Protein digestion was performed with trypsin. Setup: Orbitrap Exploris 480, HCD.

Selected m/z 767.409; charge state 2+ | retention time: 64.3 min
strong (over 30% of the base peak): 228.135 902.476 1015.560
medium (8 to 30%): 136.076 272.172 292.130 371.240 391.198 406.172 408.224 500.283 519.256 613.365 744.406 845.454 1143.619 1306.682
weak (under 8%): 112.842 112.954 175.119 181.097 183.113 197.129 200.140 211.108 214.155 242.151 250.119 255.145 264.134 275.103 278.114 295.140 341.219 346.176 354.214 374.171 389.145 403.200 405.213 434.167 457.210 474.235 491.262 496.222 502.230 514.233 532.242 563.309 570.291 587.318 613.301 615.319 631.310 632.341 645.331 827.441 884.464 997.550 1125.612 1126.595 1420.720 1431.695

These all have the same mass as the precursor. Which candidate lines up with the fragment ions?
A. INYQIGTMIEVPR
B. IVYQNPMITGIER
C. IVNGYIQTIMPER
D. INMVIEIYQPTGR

A
Ion types: b and y; matched: 16 for A, 2 for B, 3 for C and 4 for D.

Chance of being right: 0.99
Identified fragments: 902.476 = y8, 1015.560 = y9, 228.135 = b2, 292.130 = internal YQ, 1143.619 = y10, 272.172 = y2, 136.076 = imm. Y, 391.198 = b3, 1306.682 = y11, 406.172 = internal NYQ, 371.240 = y3, 744.406 = y6, 845.454 = y7, 613.365 = y5, 519.256 = b4, 500.283 = y4, 1126.595 = y10-NH3, 211.108 = b2-NH3, 502.230 = b4-NH3, 250.119 = internal NY-CO, 278.114 = internal NY, 255.145 = y2-NH3, 175.119 = y1, 200.140 = a2, 884.464 = y8-H2O, 997.550 = y9-H2O, 563.309 = y10-H2O++, 374.171 = b3-NH3, 405.213 = internal YQI, 1420.720 = y12, 242.151 = internal QI, 214.155 = internal QI-CO, 491.262 = a4, 632.341 = b5, 1125.612 = y10-H2O, 615.319 = b5-NH3, 197.129 = internal VP, 827.441 = y7-H2O, 354.214 = y3-NH3, 403.200 = internal IGTM, 645.331 = y11-NH3++, 264.134 = internal YQ-CO